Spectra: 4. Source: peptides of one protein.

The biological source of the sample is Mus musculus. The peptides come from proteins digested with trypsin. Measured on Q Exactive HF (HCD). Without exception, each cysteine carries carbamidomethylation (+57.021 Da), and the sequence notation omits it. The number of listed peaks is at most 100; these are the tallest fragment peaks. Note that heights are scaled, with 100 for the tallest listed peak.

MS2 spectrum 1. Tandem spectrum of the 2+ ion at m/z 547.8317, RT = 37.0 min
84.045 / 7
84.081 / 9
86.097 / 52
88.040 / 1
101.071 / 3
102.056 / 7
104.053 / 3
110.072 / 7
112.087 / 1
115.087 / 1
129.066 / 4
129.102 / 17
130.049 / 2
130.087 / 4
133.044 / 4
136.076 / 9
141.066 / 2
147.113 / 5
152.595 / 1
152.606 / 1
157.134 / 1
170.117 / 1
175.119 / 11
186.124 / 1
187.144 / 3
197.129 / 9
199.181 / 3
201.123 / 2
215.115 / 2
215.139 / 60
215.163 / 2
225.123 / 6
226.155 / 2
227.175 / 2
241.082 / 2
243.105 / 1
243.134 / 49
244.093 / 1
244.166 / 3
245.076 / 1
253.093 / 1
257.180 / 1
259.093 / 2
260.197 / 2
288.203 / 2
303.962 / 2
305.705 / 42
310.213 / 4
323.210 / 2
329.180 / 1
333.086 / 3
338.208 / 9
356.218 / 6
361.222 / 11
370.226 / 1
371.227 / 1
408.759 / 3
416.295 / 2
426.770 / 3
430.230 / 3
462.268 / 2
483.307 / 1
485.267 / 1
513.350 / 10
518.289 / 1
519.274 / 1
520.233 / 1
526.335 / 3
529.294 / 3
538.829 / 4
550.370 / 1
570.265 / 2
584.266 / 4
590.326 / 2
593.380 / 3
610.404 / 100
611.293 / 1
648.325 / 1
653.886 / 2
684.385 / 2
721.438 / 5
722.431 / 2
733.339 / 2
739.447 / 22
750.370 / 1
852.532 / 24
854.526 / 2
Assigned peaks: y1 = 175.119 | y2 = 288.203 | y3 = 416.295 | y4 = 513.350 | y4^2 = 257.180 | y5 = 610.404 | y5^2 = 305.705 | y6 = 739.447 | y6^2 = 370.226 | y7 = 852.532 | y7^2 = 426.770 | y8^2 = 483.307 | b2 = 243.134 | b3 = 356.218 | y5-NH3 = 593.380 | y6-H2O = 721.438 | y6-H2O^2 = 361.222 | b2-H2O = 225.123 | b3-H2O = 338.208 | a1 = 102.056 | a2 = 215.139 | p-H2O^2 = 538.829 | int(II-CO) = 199.181 | int(PK) = 226.155 | int(II) = 227.175 | int(PPK) = 323.210 | imm E-H2O = 84.045 | imm K-NH3 = 84.081 | imm L/I = 86.097 | imm R-NH3 = 112.087
Possible identities: {"EIIEPPKIR": "99%"}

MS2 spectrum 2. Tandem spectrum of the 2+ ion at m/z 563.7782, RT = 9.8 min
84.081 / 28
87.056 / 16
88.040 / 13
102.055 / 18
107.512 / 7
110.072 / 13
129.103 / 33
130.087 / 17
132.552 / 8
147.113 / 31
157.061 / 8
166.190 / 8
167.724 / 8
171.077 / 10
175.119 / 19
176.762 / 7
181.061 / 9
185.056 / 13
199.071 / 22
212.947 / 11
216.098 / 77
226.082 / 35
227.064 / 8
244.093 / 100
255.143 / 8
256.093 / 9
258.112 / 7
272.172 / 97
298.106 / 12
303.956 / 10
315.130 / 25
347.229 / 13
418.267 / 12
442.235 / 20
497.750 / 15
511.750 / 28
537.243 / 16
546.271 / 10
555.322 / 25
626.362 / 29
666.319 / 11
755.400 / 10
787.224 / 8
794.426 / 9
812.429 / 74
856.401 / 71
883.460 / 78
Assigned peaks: y1 = 147.113 | y3 = 347.229 | y4 = 418.267 | y5 = 555.322 | y6 = 626.362 | y7 = 755.400 | y8 = 812.429 | y9 = 883.460 | y9^2 = 442.235 | b2 = 244.093 | b3 = 315.130 | y1-H2O = 129.103 | y1-NH3 = 130.087 | y10-H2O^2 = 497.750 | b2-H2O = 226.082 | b2-NH3 = 227.064 | b3-NH3 = 298.106 | a1 = 87.056 | a2 = 216.098 | imm K-NH3 = 84.081 | imm E = 102.055 | imm H = 110.072
Possible identities: {"NEAGEAHASIK": "99%"}

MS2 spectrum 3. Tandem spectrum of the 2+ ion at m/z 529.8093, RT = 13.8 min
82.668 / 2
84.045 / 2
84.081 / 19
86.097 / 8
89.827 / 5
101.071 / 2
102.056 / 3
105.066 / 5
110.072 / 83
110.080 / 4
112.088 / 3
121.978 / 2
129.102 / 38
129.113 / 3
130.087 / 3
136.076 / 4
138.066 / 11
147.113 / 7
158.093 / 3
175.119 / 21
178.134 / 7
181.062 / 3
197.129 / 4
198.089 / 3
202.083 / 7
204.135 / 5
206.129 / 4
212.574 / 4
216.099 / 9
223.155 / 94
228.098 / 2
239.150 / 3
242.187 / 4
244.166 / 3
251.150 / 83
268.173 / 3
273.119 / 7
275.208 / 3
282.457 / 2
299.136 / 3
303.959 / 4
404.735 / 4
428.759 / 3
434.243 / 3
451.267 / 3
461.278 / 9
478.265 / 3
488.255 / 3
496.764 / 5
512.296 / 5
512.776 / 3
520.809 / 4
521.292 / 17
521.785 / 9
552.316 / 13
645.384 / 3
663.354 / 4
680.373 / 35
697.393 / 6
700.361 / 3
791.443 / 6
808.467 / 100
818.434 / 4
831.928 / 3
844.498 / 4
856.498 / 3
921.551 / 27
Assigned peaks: y1 = 175.119 | y3 = 451.267 | y4 = 552.316 | y5 = 680.373 | y6 = 808.467 | y6^2 = 404.735 | y7 = 921.551 | y7^2 = 461.278 | b2 = 251.150 | y1-NH3 = 158.093 | y3-NH3 = 434.243 | y6-NH3 = 791.443 | a2 = 223.155 | p-H2O^2 = 520.809 | p-NH3^2 = 521.292 | int(LK) = 242.187 | imm Q-NH3 = 84.045 | imm K-NH3 = 84.081 | imm L/I = 86.097 | imm Q = 101.071 | imm H = 110.072 | imm R-NH3 = 112.088 | imm R = 129.113 | imm Y = 136.076
Possible identities: {"HLKQTYIR": "99%"}

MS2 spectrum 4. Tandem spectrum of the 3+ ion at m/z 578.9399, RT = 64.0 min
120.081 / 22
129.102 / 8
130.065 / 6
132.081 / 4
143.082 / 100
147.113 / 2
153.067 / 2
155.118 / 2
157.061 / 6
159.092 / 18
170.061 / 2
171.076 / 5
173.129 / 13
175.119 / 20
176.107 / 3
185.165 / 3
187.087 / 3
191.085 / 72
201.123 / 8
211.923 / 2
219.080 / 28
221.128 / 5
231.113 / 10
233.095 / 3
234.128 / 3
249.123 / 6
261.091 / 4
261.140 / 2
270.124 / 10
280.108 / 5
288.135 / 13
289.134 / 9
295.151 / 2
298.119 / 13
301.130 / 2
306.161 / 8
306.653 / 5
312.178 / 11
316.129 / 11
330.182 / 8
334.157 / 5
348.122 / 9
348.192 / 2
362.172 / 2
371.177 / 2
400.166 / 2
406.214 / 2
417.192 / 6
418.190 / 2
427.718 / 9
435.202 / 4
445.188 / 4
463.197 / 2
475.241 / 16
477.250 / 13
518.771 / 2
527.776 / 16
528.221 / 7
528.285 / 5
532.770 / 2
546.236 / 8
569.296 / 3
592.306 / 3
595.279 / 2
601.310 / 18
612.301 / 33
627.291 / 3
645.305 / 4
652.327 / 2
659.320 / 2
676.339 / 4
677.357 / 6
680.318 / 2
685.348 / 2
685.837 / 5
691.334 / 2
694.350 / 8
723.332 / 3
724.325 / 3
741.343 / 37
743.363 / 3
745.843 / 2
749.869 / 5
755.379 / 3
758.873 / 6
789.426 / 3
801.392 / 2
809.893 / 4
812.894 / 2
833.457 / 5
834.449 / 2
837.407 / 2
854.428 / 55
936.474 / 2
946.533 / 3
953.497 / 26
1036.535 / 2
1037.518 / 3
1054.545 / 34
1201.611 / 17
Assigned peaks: y1 = 175.119 | y2 = 312.178 | y3 = 475.241 | y4 = 612.301 | y4^2 = 306.653 | y5 = 741.343 | y5^2 = 371.177 | y6 = 854.428 | y6^2 = 427.718 | y7 = 953.497 | y7^2 = 477.250 | y8 = 1054.545 | y8^2 = 527.776 | y9 = 1201.611 | y9^2 = 601.310 | y10^2 = 694.350 | y11^2 = 758.873 | b2 = 219.080 | b3 = 348.122 | y2-NH3 = 295.151 | y4-NH3 = 595.279 | y5-H2O = 723.332 | y5-H2O^2 = 362.172 | y6-NH3 = 837.407 | y7-NH3 = 936.474 | y8-H2O = 1036.535 | y8-NH3 = 1037.518 | y8-H2O^2 = 518.771 | y9-H2O^2 = 592.306 | y10-H2O^2 = 685.348 | y10-NH3^2 = 685.837 | y11-H2O^2 = 749.869 | a2 = 191.085 | int(TV-CO) = 173.129 | int(TV) = 201.123 | int(FT-CO) = 221.128 | int(FT-H2O) = 231.113 | int(ME-CO) = 233.095 | int(FT) = 249.123 | int(ME) = 261.091 | int(EW-CO) = 288.135 | int(EW-H2O) = 298.119 | int(HY) = 301.130 | int(WF-CO) = 306.161 | int(EW) = 316.129 | int(FTV-H2O) = 330.182 | int(WF) = 334.157 | int(FTV) = 348.192 | int(WFT-H2O) = 417.192 | int(WFT) = 435.202 | int(EWF-H2O) = 445.188 | int(EWF) = 463.197 | imm F = 120.081 | imm W = 159.092
Possible identities: {"SMEWFTVIEHYHR": "99%"}
Another precursor seems to contribute: SKFGANAILGVSLAVCK, charge 3, m/z 578.99; its peaks: y1 = 147.113 | y3 = 406.214 | b7 = 676.339 | b8 = 789.426 | y8 = 833.457

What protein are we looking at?
Myosin-binding protein C, slow-type (Mybpc1, A0A571BEN1).

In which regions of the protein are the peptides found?
NEAGEAHASIK (590-600), EIIEPPKIR (801-809), HLKQTYIR (813-820), SMEWFTVIEHYHR (944-956).

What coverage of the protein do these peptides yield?
41 of 1139 residues; coverage 4%.